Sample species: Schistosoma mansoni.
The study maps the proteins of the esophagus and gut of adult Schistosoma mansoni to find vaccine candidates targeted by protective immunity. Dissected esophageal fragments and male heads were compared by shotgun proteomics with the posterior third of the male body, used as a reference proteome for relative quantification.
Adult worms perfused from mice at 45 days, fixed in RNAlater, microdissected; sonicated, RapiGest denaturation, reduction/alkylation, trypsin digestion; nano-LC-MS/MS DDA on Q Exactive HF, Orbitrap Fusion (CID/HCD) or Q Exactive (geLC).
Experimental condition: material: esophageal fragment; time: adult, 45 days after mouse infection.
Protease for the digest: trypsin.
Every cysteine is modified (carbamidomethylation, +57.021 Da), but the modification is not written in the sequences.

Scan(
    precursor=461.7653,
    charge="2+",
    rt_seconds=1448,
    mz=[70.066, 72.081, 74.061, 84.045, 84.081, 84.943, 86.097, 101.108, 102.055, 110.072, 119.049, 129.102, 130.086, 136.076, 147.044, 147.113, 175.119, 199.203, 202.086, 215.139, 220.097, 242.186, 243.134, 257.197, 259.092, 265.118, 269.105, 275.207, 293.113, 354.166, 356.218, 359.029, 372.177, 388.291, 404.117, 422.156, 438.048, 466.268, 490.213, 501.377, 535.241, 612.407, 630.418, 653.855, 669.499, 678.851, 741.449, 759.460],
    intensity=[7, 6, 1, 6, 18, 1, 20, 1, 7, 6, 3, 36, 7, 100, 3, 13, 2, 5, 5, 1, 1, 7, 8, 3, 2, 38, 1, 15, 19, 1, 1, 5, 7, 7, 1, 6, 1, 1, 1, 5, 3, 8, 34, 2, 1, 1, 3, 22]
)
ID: YEELIKK (50%); alternatively YEELLKK (50%)
The I/L forms fit the peaks equally well.
Interpreted peaks for the leading candidate: 84.05 immonium E-H2O, 84.08 immonium K-NH3, 86.10 immonium L/I, 101.11 immonium K, 102.06 immonium E, 129.10 y1-H2O, 130.09 y1-NH3, 136.08 immonium Y, 147.11 y1, 215.14 int(EL-CO), 242.19 int(IK), 243.13 int(EL), 257.20 y2-H2O, 259.09 int(EE), 265.12 a2, 275.21 y2, 293.11 b2, 354.17 int(EEL-H2O), 356.22 int(ELI), 372.18 int(EEL), 388.29 y3, 422.16 b3, 501.38 y4, 535.24 b4, 612.41 y5-H2O, 630.42 y5, 741.45 y6-H2O, 759.46 y6